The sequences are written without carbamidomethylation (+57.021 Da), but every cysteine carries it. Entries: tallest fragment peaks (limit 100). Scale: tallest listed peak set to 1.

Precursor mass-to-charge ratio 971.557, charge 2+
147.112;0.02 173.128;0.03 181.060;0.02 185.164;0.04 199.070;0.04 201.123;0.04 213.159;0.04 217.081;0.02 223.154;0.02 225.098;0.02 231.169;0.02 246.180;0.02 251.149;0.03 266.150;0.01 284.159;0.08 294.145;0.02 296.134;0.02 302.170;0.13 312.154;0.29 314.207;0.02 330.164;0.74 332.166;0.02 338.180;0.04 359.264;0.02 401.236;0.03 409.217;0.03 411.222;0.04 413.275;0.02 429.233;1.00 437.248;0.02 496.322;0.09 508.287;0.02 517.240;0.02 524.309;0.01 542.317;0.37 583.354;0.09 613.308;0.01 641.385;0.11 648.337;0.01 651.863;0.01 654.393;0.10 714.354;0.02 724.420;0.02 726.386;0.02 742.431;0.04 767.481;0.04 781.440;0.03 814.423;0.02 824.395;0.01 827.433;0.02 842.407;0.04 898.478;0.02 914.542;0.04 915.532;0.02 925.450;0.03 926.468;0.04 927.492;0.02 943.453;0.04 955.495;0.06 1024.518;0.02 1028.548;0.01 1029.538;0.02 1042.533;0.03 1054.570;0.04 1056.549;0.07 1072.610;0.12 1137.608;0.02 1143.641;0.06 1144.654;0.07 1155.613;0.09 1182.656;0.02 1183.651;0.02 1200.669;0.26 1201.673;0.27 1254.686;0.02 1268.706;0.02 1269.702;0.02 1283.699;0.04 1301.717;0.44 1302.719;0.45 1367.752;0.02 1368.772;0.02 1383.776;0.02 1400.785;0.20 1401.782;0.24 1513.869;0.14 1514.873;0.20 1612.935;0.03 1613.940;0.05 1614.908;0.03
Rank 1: [Acetyl]-SSIVLVTGATGFIASHIVK [50%]; alternatively [Acetyl]-SSLVLVTGATGFIASHIVK [50%]
Neutral mass: 1941.099 Da
Fragment annotation (first sequence):
y1 147.112
int. SI-CO 173.128
int. IV-CO 185.164
b2-H2O 199.070
int. SI 201.123
int. IV 213.159
b2 217.081
int. HI-CO 223.154
int. SH 225.098
y2 246.180
int. HI 251.149
int. ASH 296.134
a3 302.170
b3-H2O 312.154
int. LVT 314.207
b3 330.164
int. SHI 338.180
y3 359.264
a4 401.236
int. IASH 409.217
b4-H2O 411.222
int. SIVL 413.275
b4 429.233
int. SHIV 437.248
y4 496.322
b5-H2O 524.309
b5 542.317
y5 583.354
b6 641.385
y6 654.393
b7-H2O 724.420
b7 742.431
y7 767.481
b8-H2O 781.440
y8 914.542
b11 1028.548
y10 1072.610
y11 1143.641
y11 M+1 1144.654
y12-H2O 1182.656
y12-NH3 1183.651
y12 1200.669
y12 M+1 1201.673
y13-H2O 1283.699
y13 1301.717
y13 M+1 1302.719
y14 1400.785
y14 M+1 1401.782
y15 1513.869
y15 M+1 1514.873
y16 1612.935
y16 M+1 1613.940

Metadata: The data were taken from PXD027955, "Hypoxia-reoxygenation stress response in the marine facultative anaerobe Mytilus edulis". Organism(s): Mytilus edulis. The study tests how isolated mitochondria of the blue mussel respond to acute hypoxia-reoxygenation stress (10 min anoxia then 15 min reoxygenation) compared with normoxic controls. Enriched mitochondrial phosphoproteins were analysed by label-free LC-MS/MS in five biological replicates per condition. Conditions of this sample: material: digestive gland mitochondria; extract: phosphoprotein enrichment; treatment: normoxic control. Protease used: trypsin. Analysis was carried out on Q Exactive.